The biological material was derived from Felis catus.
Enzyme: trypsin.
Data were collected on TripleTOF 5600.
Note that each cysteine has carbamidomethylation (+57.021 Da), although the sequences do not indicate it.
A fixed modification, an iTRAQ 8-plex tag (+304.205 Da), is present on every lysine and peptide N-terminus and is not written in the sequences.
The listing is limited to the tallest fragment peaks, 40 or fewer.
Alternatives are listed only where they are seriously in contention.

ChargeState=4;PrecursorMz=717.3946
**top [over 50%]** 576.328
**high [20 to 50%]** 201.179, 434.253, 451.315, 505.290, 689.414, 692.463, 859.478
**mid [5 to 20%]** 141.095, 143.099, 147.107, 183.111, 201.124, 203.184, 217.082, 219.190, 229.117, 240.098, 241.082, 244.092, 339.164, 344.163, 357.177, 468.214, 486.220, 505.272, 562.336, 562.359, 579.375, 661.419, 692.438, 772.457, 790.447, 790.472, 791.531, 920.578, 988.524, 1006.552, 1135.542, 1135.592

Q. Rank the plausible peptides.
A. EAALTSEEVGADLEQVEVLQK
Confidence: confident, 99%
Runners-up: none

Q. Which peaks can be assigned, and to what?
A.
* 201.12 = internal EV-28
* 217.08 = internal SE
* 229.12 = internal EV
* 244.09 = internal GAD
* 339.16 = internal EQV-18
* 357.18 = internal EQV
* 434.25 = b1
* 451.32 = y1
* 486.22 = internal DLEQ
* 505.29 = b2
* 562.36 = y2-17
* 576.33 = b3
* 579.38 = y2
* 661.42 = a4
* 689.41 = b4
* 692.46 = y3
* 772.46 = b5-18
* 790.47 = b5
* 791.53 = y4
* 859.48 = b6-18
* 920.58 = y5
* 988.52 = b7-18
* 1006.55 = b7
* 1135.59 = b8

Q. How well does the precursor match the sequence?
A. m/z calculated: 717.3931. Resulting error: +2.1 ppm.